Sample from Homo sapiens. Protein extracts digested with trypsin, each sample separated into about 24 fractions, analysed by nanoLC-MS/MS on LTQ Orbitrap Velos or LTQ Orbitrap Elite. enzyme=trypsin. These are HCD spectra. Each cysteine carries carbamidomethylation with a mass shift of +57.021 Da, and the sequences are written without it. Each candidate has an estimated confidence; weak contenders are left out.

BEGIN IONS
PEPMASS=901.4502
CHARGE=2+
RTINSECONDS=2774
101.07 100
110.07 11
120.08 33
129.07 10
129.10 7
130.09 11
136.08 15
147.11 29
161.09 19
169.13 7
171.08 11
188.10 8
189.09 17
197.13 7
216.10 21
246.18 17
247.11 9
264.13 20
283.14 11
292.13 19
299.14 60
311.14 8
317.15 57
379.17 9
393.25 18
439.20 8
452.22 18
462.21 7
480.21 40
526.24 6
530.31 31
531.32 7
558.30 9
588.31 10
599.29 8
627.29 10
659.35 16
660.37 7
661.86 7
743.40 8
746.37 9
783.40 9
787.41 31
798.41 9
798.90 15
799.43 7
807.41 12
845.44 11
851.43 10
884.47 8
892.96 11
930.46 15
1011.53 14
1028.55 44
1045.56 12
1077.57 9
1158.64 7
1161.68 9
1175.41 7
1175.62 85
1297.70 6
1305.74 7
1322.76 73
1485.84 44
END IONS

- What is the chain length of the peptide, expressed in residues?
  Its length is 14 residues.

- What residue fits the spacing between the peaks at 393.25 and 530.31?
  The distance between the peaks is 137.06, which fits the residue mass of histidine (H), 137.06.

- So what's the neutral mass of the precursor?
  By the relation M = (m/z − 1.00728) × 2, M is 1800.886 Da.

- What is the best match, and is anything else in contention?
  TSQYFFQLQEHFVK
Reliability: 99%

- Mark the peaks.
  101.07: imm(Q), 110.07: imm(H), 120.08: imm(F), 129.10: y1-H2O, 130.09: y1-NH3, 136.08: imm(Y), 147.11: y1, 161.09: a2, 171.08: b2-H2O, 188.10: internal SQ-CO, 189.09: b2, 216.10: internal SQ, 246.18: y2, 264.13: internal QY-CO, 283.14: internal YF-CO, 292.13: internal QY, 299.14: b3-H2O, 311.14: internal YF, 317.15: b3, 393.25: y3, 452.22: a4, 480.21: b4, 530.31: y4, 588.31: y9 2+, 659.35: y5, 787.41: y6, 798.41: y12-H2O 2+, 798.90: y12-NH3 2+, 807.41: y12 2+, 1011.53: y8-NH3, 1028.55: y8, 1175.62: y9

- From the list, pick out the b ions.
  b2, b3 and b4.